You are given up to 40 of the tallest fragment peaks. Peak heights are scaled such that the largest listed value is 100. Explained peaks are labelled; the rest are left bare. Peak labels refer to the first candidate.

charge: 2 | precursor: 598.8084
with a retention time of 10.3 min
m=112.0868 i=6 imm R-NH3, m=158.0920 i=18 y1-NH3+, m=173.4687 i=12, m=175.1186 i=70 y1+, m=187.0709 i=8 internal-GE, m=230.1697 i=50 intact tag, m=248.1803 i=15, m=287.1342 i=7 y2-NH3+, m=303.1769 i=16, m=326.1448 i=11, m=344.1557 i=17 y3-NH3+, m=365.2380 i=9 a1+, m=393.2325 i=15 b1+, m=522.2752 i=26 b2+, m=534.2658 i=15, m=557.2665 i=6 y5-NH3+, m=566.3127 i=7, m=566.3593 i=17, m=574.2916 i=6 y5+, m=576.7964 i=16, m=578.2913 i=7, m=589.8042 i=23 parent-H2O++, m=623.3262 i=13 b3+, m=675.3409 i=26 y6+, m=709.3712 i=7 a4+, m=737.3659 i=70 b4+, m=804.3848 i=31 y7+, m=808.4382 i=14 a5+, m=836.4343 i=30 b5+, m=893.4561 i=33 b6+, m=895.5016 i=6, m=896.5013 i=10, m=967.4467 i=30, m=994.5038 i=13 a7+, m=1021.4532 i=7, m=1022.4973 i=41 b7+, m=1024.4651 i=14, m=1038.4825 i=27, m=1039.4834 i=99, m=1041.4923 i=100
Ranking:
1. (tmt)-YETNVGER - 99%
PTMs: a TMT 6/10/11-plex tag on the N-terminus; Monoisotopic mass: 1195.6036 Da; Bond coverage: 7 of 7; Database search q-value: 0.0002; Source protein: Mating factor A secretion protein STE6-like protein (CTHT_0025690, G0S617); Order taken from the database: none

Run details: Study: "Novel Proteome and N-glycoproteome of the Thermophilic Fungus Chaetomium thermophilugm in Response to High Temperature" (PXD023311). organism=Thermochaetoides thermophila. Conditions of this sample: strain: CGMCC 3.17990; material: mycelium; medium: CCM medium; time: 3 days growth; temperature: 30, 50 and 55 °C mixed in one TMT set; fraction: 3. Enzymatic digestion was performed using trypsin. Instrument: Q Exactive Plus, HCD.